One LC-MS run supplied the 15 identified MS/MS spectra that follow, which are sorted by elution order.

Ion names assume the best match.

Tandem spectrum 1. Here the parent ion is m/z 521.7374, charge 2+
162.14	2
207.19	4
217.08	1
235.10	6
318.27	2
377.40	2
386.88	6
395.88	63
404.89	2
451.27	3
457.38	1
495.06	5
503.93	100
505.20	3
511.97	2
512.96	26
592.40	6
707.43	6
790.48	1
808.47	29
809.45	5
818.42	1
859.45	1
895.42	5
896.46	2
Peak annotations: 505.20 [y4+]; 592.40 [y5+]; 707.43 [y6+]; 808.47 [y7+]; 404.89 [y7++]; 895.42 [y8+]; 235.10 [b2+]; 451.27 [b4+]; 896.46 [b8+]; 790.48 [y7-H2O+]; 395.88 [y7-H2O++]; 318.27 [b3-H2O+]; 207.19 [a2+]; 512.96 [prec-H2O++]; 809.45 [y7+ iso1]
Best hit: FSTDSQTEK
ID confidence: 0.99
Other contenders: n/a
Theoretical neutral mass: 1041.4615 Da
Error: -1.2 ppm
Bond coverage: 6 of 8
Neutral mass: 1041.460 Da

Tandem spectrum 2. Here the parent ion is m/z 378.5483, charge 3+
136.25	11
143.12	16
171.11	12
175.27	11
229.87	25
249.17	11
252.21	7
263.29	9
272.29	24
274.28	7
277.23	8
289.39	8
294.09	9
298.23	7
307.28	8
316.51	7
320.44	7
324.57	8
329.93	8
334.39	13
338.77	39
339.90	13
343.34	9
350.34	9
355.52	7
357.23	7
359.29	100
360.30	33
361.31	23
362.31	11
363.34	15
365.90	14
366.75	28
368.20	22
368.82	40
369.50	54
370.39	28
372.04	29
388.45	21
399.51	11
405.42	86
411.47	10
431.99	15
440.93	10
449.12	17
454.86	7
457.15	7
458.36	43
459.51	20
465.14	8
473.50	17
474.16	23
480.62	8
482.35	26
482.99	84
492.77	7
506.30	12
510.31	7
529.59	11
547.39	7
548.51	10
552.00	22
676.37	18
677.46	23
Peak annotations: 175.27 [y1+]; 272.29 [y2+]; 359.29 [y3+]; 458.36 [y4+]; 229.87 [y4++]; 482.35 [y8++]; 171.11 [b2+]; 547.39 [b5+]; 274.28 [b5++]; 676.37 [b6+]; 338.77 [b6++]; 388.45 [b7++]; 431.99 [b8++]; 480.62 [b9++]; 143.12 [a2+]; 360.30 [y3+ iso1]
Best hit: GIKTFEVSPR
ID confidence: 0.99
Other contenders: n/a
Theoretical neutral mass: 1132.6241 Da
Error: -0.9 ppm
Bond coverage: 6 of 9
Neutral mass: 1132.623 Da

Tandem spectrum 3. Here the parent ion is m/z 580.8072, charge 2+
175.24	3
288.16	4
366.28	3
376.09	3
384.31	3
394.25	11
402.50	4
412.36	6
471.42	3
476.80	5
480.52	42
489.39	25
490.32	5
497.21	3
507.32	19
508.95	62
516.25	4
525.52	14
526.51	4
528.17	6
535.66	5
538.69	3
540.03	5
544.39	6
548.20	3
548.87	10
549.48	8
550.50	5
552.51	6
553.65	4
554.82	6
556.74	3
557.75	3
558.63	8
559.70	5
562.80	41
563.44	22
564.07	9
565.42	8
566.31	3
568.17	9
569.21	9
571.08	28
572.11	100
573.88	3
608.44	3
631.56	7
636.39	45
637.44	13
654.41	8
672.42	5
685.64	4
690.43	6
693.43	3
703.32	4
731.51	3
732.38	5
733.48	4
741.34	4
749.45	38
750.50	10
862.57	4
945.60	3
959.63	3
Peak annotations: 175.24 [y1+]; 288.16 [y2+]; 402.50 [y3+]; 489.39 [y4+]; 636.39 [y5+]; 749.45 [y6+]; 862.57 [y7+]; 959.63 [y8+]; 480.52 [y8++]; 508.95 [y9++]; 412.36 [b5+]; 525.52 [b6+]; 672.42 [b7+]; 732.38 [y6-NH3+]; 394.25 [b5-H2O+]; 507.32 [b6-H2O+]; 654.41 [b7-H2O+]; 741.34 [b8-H2O+]; 572.11 [prec-H2O++]; 490.32 [y4+ iso1]; 526.51 [b6+ iso1]; 637.44 [y5+ iso1]; 750.50 [y6+ iso1]
Best hit: GSGPILM[+15.9949]SNLR
ID confidence: 0.99
Other contenders: n/a
Theoretical neutral mass: 1159.6019 Da
Error: -1.8 ppm
Bond coverage: 9 of 10
Neutral mass: 1159.600 Da

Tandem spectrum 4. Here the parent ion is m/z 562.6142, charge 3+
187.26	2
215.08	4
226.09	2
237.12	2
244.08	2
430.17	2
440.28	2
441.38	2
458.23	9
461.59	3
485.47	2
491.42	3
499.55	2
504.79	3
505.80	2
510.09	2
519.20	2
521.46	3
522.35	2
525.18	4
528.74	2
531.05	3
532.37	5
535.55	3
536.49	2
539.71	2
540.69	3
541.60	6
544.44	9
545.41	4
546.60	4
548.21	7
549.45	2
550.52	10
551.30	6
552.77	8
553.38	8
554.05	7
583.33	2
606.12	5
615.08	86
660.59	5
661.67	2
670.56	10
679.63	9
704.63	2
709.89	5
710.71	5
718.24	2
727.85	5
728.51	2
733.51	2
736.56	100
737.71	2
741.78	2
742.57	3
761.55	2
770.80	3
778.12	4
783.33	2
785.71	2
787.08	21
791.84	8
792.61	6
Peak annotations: 615.08 [y11++]; 679.63 [y12++]; 736.56 [y13++]; 787.08 [y14++]; 215.08 [b2+]; 458.23 [b4+]; 670.56 [y12-H2O++]
Best hit: ITNEPPTGM[+15.9949]FANLHK
ID confidence: 0.90
Other contenders: n/a
Theoretical neutral mass: 1684.8243 Da
Error: -2.1 ppm
Bond coverage: 4 of 14
Neutral mass: 1684.821 Da

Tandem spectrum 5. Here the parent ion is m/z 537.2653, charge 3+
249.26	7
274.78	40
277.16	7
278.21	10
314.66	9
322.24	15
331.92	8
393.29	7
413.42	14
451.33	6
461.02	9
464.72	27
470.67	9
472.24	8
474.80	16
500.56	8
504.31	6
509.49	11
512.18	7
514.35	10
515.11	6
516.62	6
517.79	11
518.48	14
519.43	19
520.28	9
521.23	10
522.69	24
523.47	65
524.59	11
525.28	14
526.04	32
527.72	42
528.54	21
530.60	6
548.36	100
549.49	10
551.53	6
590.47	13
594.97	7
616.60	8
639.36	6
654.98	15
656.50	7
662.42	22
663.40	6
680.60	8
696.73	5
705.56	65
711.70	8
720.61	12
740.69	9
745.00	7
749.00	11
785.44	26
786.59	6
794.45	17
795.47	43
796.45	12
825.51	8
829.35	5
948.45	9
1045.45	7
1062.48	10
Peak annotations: 322.24 [y2+]; 451.33 [y3+]; 548.36 [y4+]; 274.78 [y4++]; 662.42 [y5+]; 331.92 [y5++]; 825.51 [y6+]; 413.42 [y6++]; 720.61 [y11++]; 749.00 [y12++]; 656.50 [b6+]; 785.44 [b7+]; 393.29 [b7++]; 948.45 [b8+]; 474.80 [b8++]; 1062.48 [b9+]; 639.36 [b6-NH3+]; 525.28 [b5-H2O+ or y8-H2O++]; 549.49 [y4+ iso1]; 663.40 [y5+ iso1]; 786.59 [b7+ iso1]
Best hit: LGDKEIEYNPEFR
ID confidence: 0.99
Other contenders: n/a
Theoretical neutral mass: 1608.7784 Da
Error: -2.7 ppm
Bond coverage: 8 of 12
Neutral mass: 1608.774 Da

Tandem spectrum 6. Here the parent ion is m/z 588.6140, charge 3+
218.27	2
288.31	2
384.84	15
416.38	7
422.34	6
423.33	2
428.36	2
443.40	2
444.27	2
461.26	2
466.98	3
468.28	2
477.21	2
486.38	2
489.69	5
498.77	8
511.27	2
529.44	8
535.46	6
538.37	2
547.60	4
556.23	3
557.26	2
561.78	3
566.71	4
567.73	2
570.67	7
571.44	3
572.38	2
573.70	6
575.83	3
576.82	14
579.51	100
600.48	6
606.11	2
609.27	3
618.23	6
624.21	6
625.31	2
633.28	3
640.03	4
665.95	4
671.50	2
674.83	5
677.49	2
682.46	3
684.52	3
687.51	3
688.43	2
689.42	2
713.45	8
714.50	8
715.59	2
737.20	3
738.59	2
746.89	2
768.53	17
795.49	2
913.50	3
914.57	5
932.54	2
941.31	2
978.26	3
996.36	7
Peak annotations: 288.31 [y2+]; 416.38 [y3+]; 529.44 [y4+]; 600.48 [y5+]; 671.50 [y6+]; 768.53 [y7+]; 384.84 [y7++]; 640.03 [y11++]; 633.28 [b6+]; 996.36 [b9+]; 498.77 [b9++]; 674.83 [b13++]; 795.49 [b15++]
Best hit: EAADVM[+15.9949]M[+15.9949]ESPAAIQLR
ID confidence: 0.99
Other contenders: n/a
Theoretical neutral mass: 1762.8230 Da
Error: -1.6 ppm
Bond coverage: 9 of 15
Neutral mass: 1762.820 Da

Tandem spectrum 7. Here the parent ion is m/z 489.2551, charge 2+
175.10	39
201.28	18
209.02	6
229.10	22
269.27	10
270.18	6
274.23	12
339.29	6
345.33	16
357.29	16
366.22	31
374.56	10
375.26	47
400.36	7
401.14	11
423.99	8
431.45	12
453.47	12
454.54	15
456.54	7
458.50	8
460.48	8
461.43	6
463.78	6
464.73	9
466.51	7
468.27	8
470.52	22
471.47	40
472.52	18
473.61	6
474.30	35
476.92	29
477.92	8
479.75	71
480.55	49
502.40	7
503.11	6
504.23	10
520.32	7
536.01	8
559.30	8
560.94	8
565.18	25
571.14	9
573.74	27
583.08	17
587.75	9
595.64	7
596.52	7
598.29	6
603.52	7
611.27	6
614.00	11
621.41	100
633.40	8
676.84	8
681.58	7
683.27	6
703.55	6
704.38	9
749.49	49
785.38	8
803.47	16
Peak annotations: 175.10 [y1+]; 274.23 [y2+]; 345.33 [y3+]; 474.30 [y4+]; 621.41 [y5+]; 749.49 [y6+]; 375.26 [y6++]; 229.10 [b2+]; 357.29 [b3+]; 504.23 [b4+]; 633.40 [b5+]; 704.38 [b6+]; 803.47 [b7+]; 339.29 [b3-H2O+]; 785.38 [b7-H2O+]; 201.28 [a2+]
Best hit: DLQFEAVR
ID confidence: 0.99
Other contenders: n/a
Theoretical neutral mass: 976.4978 Da
Error: -2.2 ppm
Bond coverage: 6 of 7
Neutral mass: 976.496 Da

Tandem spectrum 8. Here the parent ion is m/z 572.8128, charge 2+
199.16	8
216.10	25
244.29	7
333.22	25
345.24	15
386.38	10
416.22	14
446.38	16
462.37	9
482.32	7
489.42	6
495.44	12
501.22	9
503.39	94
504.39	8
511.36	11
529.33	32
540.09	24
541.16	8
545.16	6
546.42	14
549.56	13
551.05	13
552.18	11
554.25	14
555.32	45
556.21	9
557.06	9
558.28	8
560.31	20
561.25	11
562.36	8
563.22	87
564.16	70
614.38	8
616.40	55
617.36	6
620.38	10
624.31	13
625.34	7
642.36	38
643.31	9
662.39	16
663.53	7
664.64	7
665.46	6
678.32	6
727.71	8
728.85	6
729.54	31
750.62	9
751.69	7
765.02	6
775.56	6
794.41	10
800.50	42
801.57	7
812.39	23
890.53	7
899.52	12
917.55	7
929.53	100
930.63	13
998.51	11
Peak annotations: 333.22 [y3+]; 446.38 [y4+]; 503.39 [y5+]; 616.40 [y6+]; 729.54 [y7+]; 800.50 [y8+]; 929.53 [y9+]; 216.10 [b2+]; 345.24 [b3+]; 416.22 [b4+]; 529.33 [b5+]; 642.36 [b6+]; 812.39 [b8+]; 998.51 [b10+]; 199.16 [b2-NH3+]; 511.36 [b5-H2O+]; 624.31 [b6-H2O+]; 794.41 [b8-H2O+]; 614.38 [a6+]; 504.39 [y5+ iso1]; 617.36 [y6+ iso1]; 643.31 [b6+ iso1]; 801.57 [y8+ iso1]; 930.63 [y9+ iso1]
Best hit: SQEALLGLGEK
ID confidence: 0.99
Other contenders: n/a
Theoretical neutral mass: 1143.6136 Da
Error: -2.2 ppm
Bond coverage: 8 of 10
Neutral mass: 1143.611 Da

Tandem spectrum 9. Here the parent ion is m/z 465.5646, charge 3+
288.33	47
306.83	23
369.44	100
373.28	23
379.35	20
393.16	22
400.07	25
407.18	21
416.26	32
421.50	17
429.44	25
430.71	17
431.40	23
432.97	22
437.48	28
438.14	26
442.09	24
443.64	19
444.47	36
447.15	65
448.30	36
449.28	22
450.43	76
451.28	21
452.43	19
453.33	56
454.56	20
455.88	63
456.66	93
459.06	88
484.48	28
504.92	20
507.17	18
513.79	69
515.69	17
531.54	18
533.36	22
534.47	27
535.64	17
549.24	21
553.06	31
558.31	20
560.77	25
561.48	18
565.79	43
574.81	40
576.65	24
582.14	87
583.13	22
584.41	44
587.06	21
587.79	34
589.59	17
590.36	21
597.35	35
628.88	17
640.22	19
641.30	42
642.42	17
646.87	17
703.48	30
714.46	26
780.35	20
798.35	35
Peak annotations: 369.44 [y3+]; 484.48 [y4+]; 597.35 [y5+]; 416.26 [y7++]; 574.81 [y10++]; 798.35 [b7+]; 400.07 [b7++]; 456.66 [b8++]; 513.79 [b9++]
Best hit: FVGLM[+15.9949]SM[+15.9949]IDPPR
ID confidence: 0.90
Other contenders: n/a
Theoretical neutral mass: 1393.6734 Da
Error: -1.0 ppm
Bond coverage: 5 of 11
Neutral mass: 1393.672 Da

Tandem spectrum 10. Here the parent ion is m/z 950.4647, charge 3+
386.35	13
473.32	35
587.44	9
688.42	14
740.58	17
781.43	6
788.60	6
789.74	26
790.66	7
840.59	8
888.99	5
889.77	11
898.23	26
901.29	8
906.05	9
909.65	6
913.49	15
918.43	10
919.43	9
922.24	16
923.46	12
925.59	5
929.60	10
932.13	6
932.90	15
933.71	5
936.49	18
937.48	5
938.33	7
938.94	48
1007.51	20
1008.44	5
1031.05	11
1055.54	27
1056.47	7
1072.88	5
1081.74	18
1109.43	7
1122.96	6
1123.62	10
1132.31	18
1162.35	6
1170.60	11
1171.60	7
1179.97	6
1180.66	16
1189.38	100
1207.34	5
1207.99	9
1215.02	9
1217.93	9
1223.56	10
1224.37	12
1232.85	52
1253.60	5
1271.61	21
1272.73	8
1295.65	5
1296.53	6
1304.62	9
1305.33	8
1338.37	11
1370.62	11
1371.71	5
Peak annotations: 386.35 [y3+]; 473.32 [y4+]; 587.44 [y5+]; 688.42 [y6+]; 936.49 [y8+]; 1007.51 [y9+]; 1170.60 [y10+]; 1271.61 [y11+]; 1370.62 [y12+]; 898.23 [y16++]; 1162.35 [y21++]; 1304.62 [y24++]; 1055.54 [b10+]; 740.58 [b14++]; 922.24 [b17++]; 1031.05 [b19++]; 1081.74 [b20++]; 1132.31 [b21++]; 1189.38 [b22++]; 1232.85 [b23++]; 1338.37 [b25++]; 918.43 [y8-H2O+]; 1253.60 [y11-H2O+]; 888.99 [y16-H2O++]; 1295.65 [y24-H2O++]; 938.94 [y17-H2O++ or y17-NH3++]; 937.48 [y8+ iso1]; 1008.44 [y9+ iso1]; 1056.47 [b10+ iso1]; 1171.60 [y10+ iso1]; 1272.73 [y11+ iso1]; 1371.71 [y12+ iso1]
Best hit: IQAVDADDKVPNNVVTYAM[+15.9949]TTNSPNR
ID confidence: 0.99
Other contenders: n/a
Theoretical neutral mass: 2848.3661 Da
Error: +2.2 ppm
Bond coverage: 14 of 25
Neutral mass: 2848.372 Da

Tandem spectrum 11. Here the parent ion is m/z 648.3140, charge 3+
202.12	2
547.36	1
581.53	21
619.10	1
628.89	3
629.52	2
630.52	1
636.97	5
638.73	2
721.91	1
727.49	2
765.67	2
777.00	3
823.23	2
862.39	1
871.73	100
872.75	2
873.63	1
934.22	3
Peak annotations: 628.89 [y10++]; 823.23 [y13++]; 871.73 [y14++]; 581.53 [y14+++]; 202.12 [b2+]
Best hit: SNPDSWYSYDNLVVKR
ID confidence: 0.90
Other contenders: n/a
Theoretical neutral mass: 1941.9221 Da
Error: -1.0 ppm
Bond coverage: 3 of 15
Neutral mass: 1941.920 Da

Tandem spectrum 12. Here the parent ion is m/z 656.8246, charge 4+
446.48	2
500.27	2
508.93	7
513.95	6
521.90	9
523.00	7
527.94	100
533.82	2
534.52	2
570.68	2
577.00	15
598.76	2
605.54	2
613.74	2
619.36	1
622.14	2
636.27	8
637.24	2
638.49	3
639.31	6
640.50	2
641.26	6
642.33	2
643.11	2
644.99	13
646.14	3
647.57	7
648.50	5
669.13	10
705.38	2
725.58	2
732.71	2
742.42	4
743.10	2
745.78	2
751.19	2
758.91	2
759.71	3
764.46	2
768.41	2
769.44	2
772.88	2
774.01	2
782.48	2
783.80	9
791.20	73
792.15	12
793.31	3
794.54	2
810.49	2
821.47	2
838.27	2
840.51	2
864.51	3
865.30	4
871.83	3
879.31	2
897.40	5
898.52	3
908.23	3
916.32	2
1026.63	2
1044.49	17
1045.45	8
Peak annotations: 636.27 [y6+]; 669.13 [y12++]; 742.42 [y13++]; 791.20 [y14++]; 527.94 [y14+++]; 577.00 [y15+++]; 783.80 [y20+++]; 810.49 [b6+]; 897.40 [b7+]; 1044.49 [b8+]; 644.99 [b10++]; 521.90 [y14-H2O+++ or y14-NH3+++]; 637.24 [y6+ iso1]; 898.52 [b7+ iso1]; 1045.45 [b8+ iso1]
Best hit: LYKEEFSFPM[+15.9949]PIFVEDHPGTPK
ID confidence: 0.90
Other contenders: n/a
Theoretical neutral mass: 2623.2669 Da
Error: +0.9 ppm
Bond coverage: 7 of 21
Neutral mass: 2623.269 Da

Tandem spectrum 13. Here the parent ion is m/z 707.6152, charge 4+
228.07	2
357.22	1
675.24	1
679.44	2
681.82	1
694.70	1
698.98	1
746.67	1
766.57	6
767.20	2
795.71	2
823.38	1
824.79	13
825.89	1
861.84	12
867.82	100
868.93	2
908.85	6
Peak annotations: 766.57 [y14++]; 795.71 [y21+++]; 824.79 [y22+++]; 867.82 [y23+++]; 357.22 [b3+]
Best hit: NIESFDVSYKIPDDDTLYPLLGGKK
ID confidence: 0.90
Other contenders: n/a
Theoretical neutral mass: 2826.4327 Da
Error: -0.4 ppm
Bond coverage: 4 of 24
Neutral mass: 2826.432 Da

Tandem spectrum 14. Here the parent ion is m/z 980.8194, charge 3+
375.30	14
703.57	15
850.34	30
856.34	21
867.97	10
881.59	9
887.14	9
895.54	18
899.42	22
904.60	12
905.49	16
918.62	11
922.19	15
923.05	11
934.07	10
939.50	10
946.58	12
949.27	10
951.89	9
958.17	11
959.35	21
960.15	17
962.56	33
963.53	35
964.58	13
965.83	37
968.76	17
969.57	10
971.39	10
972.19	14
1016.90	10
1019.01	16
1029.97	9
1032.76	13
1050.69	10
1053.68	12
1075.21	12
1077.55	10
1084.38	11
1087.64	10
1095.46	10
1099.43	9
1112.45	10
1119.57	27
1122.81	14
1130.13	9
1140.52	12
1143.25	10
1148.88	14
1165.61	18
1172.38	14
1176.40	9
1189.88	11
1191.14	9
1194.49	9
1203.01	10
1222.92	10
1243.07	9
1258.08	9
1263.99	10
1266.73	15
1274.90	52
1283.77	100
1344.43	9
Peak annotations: 703.57 [y7+]; 904.60 [y9+]; 1165.61 [y11+]; 899.42 [y17++]; 963.53 [y18++]; 1130.13 [y21++]; 1019.01 [b18++]; 1119.57 [b20++]; 939.50 [b8-H2O+]; 375.30 [y3+ or b3+]; 1274.90 [b24-H2O++ or y24-H2O++]; 1283.77 [y24++ or b24++]
Best hit: NLFPPIFQGEPYTASLNFNSPSGSTVR
ID confidence: 0.90
Other contenders: n/a
Theoretical neutral mass: 2939.4454 Da
Error: -3.1 ppm
Bond coverage: 6 of 26
Neutral mass: 2939.436 Da

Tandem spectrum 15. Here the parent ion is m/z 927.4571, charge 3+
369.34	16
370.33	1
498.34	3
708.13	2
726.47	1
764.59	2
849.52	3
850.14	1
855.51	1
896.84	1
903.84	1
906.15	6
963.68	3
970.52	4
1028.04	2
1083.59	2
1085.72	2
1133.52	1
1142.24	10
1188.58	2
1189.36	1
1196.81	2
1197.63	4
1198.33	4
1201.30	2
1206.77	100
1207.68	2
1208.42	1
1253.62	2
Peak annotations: 369.34 [y3+]; 498.34 [y4+]; 726.47 [y6+]; 855.51 [y7+]; 970.52 [y8+]; 1083.59 [y9+]; 1253.62 [y11+]; 708.13 [b13++]; 849.52 [b16++]; 906.15 [b17++]; 963.68 [b18++]; 1085.72 [b20++]; 1142.24 [b21++]; 1206.77 [b22++]; 1197.63 [b22-H2O++]; 370.33 [y3+ iso1]
Best hit: EGDRPIDESTSNILGLIDEDIEPPR
ID confidence: 0.90
Other contenders: n/a
Theoretical neutral mass: 2779.3512 Da
Error: -0.6 ppm
Bond coverage: 9 of 24
Neutral mass: 2779.349 Da

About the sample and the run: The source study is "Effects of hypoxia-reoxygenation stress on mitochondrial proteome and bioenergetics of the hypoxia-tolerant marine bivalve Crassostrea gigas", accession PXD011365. Species sampled: Magallana gigas. Sample details: material: gill mitochondria. The proteins had been digested by trypsin. The experiment used CID for fragmentation. Low-resolution MS/MS; allow 0.5 m/z on fragment masses.